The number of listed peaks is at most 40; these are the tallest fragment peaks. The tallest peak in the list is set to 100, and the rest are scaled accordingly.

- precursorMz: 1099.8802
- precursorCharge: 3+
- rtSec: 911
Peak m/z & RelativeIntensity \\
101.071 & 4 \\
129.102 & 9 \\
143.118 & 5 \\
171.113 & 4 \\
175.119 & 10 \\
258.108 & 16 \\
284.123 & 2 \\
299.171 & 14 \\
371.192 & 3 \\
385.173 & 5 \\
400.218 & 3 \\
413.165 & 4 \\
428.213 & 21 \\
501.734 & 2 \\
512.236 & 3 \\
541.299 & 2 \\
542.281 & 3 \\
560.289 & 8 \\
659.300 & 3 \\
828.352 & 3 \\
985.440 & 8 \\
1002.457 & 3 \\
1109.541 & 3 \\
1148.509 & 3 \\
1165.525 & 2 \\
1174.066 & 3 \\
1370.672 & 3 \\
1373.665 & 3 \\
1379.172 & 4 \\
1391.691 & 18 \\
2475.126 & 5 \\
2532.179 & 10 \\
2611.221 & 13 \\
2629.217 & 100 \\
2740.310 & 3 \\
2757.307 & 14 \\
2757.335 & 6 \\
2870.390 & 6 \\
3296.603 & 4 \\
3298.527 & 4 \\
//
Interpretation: AVQEIKPGEEVFTSYIDLLYPTEDRNDR
Certainty: high
Modified residues: none
Elemental formula: C146H225N37O50
Calculated mass: 3296.6201 Da
Explained intensity: 84%
Cleavages seen: 11 of 27
Neutral mass: 3296.619 Da
Residues the ladder does not order: A1-V2, G8-D17, P21-D24, R25-D27
Peak assignments:
m/z 101.071: immonium Q
m/z 143.118: a2
m/z 171.113: b2
m/z 175.119: y1
m/z 258.108: internal-QE
m/z 284.123: internal-PGE
m/z 299.171: b3
m/z 371.192: internal-QEI
m/z 400.218: a4
m/z 413.165: internal-PGEE
m/z 428.213: b4
m/z 501.734: y8^2
m/z 512.236: internal-PGEEV
m/z 541.299: b5
m/z 542.281: y4-H2O
m/z 560.289: y4
m/z 659.300: internal-PGEEVF
m/z 985.440: y8-NH3
m/z 1002.457: y8
m/z 1165.525: y9
m/z 1373.665: y11-H2O
m/z 1379.172: y23^2
m/z 1391.691: y11
m/z 2532.179: y21
m/z 2611.221: y22-H2O
m/z 2629.217: y22
m/z 2740.310: y23-NH3
m/z 2757.335: y23
m/z 2870.390: y24

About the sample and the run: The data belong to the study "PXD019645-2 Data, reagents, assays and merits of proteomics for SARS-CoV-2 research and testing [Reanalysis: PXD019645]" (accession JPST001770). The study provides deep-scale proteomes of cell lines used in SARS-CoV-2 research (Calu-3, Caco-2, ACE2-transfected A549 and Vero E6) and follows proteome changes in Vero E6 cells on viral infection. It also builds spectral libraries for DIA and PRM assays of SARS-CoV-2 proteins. Digested with trypsin. Source instrument: Orbitrap Fusion Lumos.